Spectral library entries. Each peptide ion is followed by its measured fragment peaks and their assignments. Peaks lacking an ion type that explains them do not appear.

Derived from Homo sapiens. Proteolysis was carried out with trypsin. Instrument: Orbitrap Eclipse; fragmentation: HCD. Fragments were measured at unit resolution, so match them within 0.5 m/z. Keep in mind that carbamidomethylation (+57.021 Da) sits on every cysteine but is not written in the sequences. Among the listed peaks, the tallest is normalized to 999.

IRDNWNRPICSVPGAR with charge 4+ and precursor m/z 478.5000
159.2 126 imm. W
175.1 229 y1
228.1 127 y2-H2O
303.2 181 y3
400.3 999 y4
401.2 239 y4 M+1
499.4 105 y5 or b4
583.4 327 b9(2+)
663.4 151 b10(2+)
698.0 502 b11-H2O(2+) or y12-H2O(2+)
707.1 331 y12(2+) or b11(2+)
Confidence: 99%